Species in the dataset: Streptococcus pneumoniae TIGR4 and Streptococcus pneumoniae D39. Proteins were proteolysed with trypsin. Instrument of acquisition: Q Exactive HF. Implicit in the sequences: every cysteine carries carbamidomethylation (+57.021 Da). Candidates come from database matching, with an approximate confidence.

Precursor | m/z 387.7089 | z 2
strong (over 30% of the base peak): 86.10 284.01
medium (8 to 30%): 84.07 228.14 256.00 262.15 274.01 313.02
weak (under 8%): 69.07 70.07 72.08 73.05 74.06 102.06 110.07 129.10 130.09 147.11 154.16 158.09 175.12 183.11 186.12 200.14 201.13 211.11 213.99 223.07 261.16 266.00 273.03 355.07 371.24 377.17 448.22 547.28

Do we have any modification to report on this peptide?
The answer is no.

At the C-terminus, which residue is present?
That is arginine (R).

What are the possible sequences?
INVADSR [firm]

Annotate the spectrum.
72.08  imm. V
86.10  imm. L/I
158.09  y1-NH3
175.12  y1
200.14  a2
211.11  b2-NH3
228.14  b2
262.15  y2
377.17  y3
448.22  y4
547.28  y5

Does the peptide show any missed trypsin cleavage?
No missed sites.